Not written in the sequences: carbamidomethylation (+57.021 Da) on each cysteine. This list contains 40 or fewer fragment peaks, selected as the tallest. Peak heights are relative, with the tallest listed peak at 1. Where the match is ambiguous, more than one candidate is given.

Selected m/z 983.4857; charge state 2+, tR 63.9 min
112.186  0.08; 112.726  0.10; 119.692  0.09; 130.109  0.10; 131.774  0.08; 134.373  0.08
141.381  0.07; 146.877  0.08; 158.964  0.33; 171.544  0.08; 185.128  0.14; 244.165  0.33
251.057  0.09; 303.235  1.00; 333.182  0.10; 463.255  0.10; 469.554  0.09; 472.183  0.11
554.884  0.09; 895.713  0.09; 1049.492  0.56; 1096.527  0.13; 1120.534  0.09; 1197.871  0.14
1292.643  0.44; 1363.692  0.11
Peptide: ALTADMAPVYEQFGLDPK
Estimated confidence: very likely
Theoretical neutral mass: 1964.9554 Da
Mass error: +0.8 ppm
Neutral mass: 1964.957 Da
Order taken from the database: A1-L2, T3-M6, P8-V9, Y10-D16, P17-K18
Peak annotations:
112.186  0.08 "n/a"; 112.726  0.10 "n/a"; 119.692  0.09 "n/a"; 130.109  0.10 "n/a"; 131.774  0.08 "n/a"; 134.373  0.08 "n/a"
141.381  0.07 "n/a"; 146.877  0.08 "n/a"; 158.964  0.33 "n/a"; 171.544  0.08 "n/a"; 185.128  0.14 "b2+"; 244.165  0.33 "y2+"
251.057  0.09 "n/a"; 303.235  1.00 "n/a"; 333.182  0.10 "n/a"; 463.255  0.10 "n/a"; 469.554  0.09 "n/a"; 472.183  0.11 "n/a"
554.884  0.09 "n/a"; 895.713  0.09 "n/a"; 1049.492  0.56 "n/a"; 1096.527  0.13 "y9+"; 1120.534  0.09 "n/a"; 1197.871  0.14 "n/a"
1292.643  0.44 "y11+"; 1363.692  0.11 "y12+"

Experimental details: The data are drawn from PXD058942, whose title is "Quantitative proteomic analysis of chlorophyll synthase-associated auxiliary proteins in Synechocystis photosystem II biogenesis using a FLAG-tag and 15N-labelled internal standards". Organism(s): Synechocystis sp. PCC 6803. Sample conditions: strain: FLAG-ChlG/ΔchlG/ΔhliC; genotype: FLAG-tagged ChlG, chlG deletion, hliC knockout; material: thylakoid membranes; treatment: high light (300 µmol photons m-2 s-1); time: 2 h high light; medium: BG11; extract: anti-FLAG pulldown of FLAG-ChlG complexes. Digestion enzyme: trypsin. Measurements were performed with Q Exactive HF as the instrument.